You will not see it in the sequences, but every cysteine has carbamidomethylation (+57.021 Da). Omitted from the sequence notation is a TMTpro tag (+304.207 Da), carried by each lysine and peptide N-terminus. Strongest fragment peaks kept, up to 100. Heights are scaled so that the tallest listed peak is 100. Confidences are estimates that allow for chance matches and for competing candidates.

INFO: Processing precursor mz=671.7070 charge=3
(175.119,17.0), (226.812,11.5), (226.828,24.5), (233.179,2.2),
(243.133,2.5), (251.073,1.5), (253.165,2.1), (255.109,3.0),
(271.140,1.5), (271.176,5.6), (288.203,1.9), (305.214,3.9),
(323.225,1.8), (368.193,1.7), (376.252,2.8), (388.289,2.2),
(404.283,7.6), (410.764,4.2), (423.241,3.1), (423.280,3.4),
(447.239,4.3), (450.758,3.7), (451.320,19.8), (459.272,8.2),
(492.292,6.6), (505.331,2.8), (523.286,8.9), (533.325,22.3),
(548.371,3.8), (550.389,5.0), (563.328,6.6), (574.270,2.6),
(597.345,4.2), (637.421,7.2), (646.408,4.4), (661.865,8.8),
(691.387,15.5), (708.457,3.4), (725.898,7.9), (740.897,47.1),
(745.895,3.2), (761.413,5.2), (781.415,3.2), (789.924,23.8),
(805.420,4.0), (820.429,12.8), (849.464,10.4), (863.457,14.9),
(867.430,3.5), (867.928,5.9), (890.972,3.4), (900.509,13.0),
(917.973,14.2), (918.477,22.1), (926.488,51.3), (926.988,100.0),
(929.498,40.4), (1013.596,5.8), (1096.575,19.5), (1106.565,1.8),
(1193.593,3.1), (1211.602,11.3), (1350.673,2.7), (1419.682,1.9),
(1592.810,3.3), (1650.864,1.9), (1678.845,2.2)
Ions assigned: 740.897 is y12^2 | 789.924 is b11^2 | 533.325 is b2 | 1096.575 is y9 | 175.119 is y1 | 691.387 is y6 | 863.457 is b12^2 | 900.509 is b5-17 | 820.429 is y7 | 1211.602 is y10 | 661.865 is b8^2 | 459.272 is b5^2 | 725.898 is b9^2 | 404.283 is b1 | 492.292 is y4 | 563.328 is y5 | 1013.596 is b6-17 | 271.176 is y2-17 | 761.413 is b10^2 | 646.408 is b3 | 597.345 is b7^2 | 805.420 is y13^2 | 305.214 is tag ion | 450.758 is b5-17^2 | 1592.810 is y13-17 | 781.415 is b11-17^2 | 1193.593 is y10-18 | 505.331 is a2 | 1350.673 is y11-17 | 243.133 is internal EL | 288.203 is y2
Best candidate: VELRDLYEQAGFIR
How sure: almost certain
Molecular formula: C85[13C]7H146N22[15N]2O26; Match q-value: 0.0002; Protein match: Tetratricopeptide repeat protein (Bd0831, Q6MPL8)

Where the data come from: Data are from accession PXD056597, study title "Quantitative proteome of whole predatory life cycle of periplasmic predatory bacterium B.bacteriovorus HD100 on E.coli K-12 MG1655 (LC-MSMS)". The sample material stems from Bdellovibrio bacteriovorus HD100. Experimental condition: strain: HD100 and K-12 MG1655; material: cell pellet; genotype: wild type; medium: Ca/HEPES buffer. The sample was digested using trypsin. Data were collected on Orbitrap Fusion Lumos.